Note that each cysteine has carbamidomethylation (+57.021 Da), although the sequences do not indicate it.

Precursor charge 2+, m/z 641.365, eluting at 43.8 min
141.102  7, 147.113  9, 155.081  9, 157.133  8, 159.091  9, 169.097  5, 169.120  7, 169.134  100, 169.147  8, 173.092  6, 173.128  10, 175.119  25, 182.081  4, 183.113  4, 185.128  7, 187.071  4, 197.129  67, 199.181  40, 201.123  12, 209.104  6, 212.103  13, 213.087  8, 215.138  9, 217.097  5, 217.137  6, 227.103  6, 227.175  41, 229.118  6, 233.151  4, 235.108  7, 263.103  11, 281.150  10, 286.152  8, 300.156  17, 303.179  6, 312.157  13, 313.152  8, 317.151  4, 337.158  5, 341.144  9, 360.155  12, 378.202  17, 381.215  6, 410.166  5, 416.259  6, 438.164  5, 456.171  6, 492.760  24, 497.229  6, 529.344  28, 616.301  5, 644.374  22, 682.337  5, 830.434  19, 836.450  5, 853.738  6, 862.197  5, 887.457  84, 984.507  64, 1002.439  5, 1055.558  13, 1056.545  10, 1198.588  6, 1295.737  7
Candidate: LLAPGGEDLIQR (0.99)
Modified residues: none | Matched intensity: 53% | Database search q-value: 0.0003 | Organism: Madurella mycetomatis | Measured neutral mass: 1280.715 Da
Fragment annotation:
141.10 → int. AP-CO
155.08 → int. PG
157.13 → int. LA-CO
169.10 → int. AP
175.12 → y1
185.13 → int. LA
187.07 → int. GE
199.18 → a2
201.12 → int. DL-CO
212.10 → int. PGG
227.18 → b2
229.12 → int. DL
286.15 → y2-NH3
303.18 → y2
341.14 → int. PGGE
378.20 → y6-H2O²⁺
416.26 → y3
456.17 → int. PGGED
492.76 → y9²⁺
529.34 → y4
644.37 → y5
830.43 → y7
887.46 → y8
984.51 → y9
1055.56 → y10

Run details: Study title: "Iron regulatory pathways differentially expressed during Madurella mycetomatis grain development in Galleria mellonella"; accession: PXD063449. The sample was prepared from Madurella mycetomatis. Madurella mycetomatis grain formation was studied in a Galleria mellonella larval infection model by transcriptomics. Conditions of this sample: strain: MM55; material: mycelia; treatment: iron limitation; time: 7 days; medium: iron-deplete yeast nitrogen base with glucose and glutamine, pH 6.5; extract: SDS lysate, FASP tryptic digest. Digestion of the proteins employed trypsin. Data were collected with HCD fragmentation on Q Exactive.